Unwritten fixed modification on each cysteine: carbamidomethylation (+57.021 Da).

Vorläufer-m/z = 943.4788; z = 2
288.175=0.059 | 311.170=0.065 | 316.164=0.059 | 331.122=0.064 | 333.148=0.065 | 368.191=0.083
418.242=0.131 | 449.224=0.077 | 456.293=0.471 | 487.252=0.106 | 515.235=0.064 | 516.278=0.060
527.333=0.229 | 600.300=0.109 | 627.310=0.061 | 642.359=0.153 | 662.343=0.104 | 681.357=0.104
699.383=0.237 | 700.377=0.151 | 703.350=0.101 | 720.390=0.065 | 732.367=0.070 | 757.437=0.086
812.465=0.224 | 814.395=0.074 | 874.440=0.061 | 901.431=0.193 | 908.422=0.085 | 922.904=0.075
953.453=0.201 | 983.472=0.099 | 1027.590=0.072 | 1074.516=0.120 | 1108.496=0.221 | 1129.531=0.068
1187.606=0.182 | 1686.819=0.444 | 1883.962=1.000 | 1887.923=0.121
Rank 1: ALAESQVDM[Oxidation]LLGDAPIAR
Confidence: 0.90
PTMs: oxidation on M9 | Error: -9.8 ppm | Share of listed intensity explained: 32% | Source protein: DUF484 domain-containing protein (CCNA_00350, A0A0H3C6L2) | Precursor neutral mass: 1884.943 Da | Residues the ladder does not order: A1-Q6, V7-D8, M9-L10, P15-R18
Annotated peaks: 456.293 -> y4 | 527.333 -> y5 | 642.359 -> y6 | 699.383 -> y7 | 812.465 -> y8 | 600.300 -> b6 | 814.395 -> b8 | 1074.516 -> b10 | 1187.606 -> b11 | 681.357 -> b7-18

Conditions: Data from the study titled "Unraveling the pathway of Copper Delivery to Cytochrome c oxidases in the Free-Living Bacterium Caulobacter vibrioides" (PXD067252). The biological source of the sample is Caulobacter vibrioides NA1000. Conditions of this sample: strain: NA1000; material: whole cells. The proteins had been digested by trypsin. The spectra were recorded on timsTOF Pro.